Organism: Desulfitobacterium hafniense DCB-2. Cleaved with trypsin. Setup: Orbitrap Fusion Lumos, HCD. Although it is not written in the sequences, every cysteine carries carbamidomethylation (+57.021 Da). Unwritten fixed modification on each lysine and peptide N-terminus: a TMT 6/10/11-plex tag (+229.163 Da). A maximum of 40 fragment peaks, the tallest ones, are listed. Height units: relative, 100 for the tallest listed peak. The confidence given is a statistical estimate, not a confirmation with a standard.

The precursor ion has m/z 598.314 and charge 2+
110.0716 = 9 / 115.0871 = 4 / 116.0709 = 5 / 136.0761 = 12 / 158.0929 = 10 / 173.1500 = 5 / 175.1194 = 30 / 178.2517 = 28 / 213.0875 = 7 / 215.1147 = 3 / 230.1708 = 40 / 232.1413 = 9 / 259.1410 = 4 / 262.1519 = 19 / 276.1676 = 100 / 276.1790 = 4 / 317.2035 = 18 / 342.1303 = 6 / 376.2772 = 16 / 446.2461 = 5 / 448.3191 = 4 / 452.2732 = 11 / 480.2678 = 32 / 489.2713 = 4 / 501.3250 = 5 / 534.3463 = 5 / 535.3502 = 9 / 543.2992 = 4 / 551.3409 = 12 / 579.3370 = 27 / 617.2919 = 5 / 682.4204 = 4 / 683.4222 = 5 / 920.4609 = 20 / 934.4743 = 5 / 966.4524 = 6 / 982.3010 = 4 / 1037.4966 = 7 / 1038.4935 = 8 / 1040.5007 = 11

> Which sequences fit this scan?
SYVPEDTR
Conf.: 98%

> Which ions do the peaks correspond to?
276.1676 [y2] | 230.1708 [cleaved tag] | 480.2678 [b2] | 175.1194 [y1] | 579.3370 [b3] | 920.4609 [b6] | 317.2035 [b1] | 136.0761 [immonium Y] | 551.3409 [a3] | 452.2732 [a2] | 158.0929 [y1-17] | 342.1303 [PED internal] | 617.2919 [y5] | 259.1410 [y2-17]